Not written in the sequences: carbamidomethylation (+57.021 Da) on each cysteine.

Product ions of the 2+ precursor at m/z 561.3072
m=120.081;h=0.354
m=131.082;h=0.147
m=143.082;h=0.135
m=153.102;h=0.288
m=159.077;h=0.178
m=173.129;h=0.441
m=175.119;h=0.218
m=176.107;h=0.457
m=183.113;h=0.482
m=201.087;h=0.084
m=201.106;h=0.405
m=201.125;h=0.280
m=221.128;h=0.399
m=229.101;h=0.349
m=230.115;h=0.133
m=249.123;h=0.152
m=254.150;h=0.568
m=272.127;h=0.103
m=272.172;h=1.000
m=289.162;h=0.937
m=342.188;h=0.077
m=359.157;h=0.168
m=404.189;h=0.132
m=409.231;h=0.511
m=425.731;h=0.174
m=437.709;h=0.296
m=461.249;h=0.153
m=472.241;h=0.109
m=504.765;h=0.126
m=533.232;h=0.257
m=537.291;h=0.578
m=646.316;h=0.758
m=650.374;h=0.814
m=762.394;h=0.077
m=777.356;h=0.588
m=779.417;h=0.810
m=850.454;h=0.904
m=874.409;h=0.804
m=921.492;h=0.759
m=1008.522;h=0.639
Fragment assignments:
ion	m/z
y1	175.119
y2	272.172
y3	409.231
y4	537.291
y5	650.374
y6	779.417
y8	921.492
y8++	461.249
y9	1008.522
y9++	504.765
b2	201.125
b5	472.241
y6-NH3	762.394
b2-H2O	183.113
b3-H2O	254.150
a2	173.129
internal SA-CO	131.082
internal AA	143.082
internal SA	159.077
internal AE	201.087
internal SAA	230.115
internal SAAE	359.157
Possible peptides: {"LSAAELQHPR": "99%"}
Molecular formula: C48H80N16O15; Theoretical neutral mass: 1120.5989 Da; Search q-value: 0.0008; Neutral mass: 1120.600 Da; Cleavage: one end was not made by the enzyme; Residues whose order the peaks leave open: none

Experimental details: Species: Bombyx mori. Sample conditions: material: whole animal; time: egg, freshly laid (white); stage: egg. Peptides were produced with trypsin as the protease. Which instrument and fragmentation? Orbitrap Exploris 480 and HCD.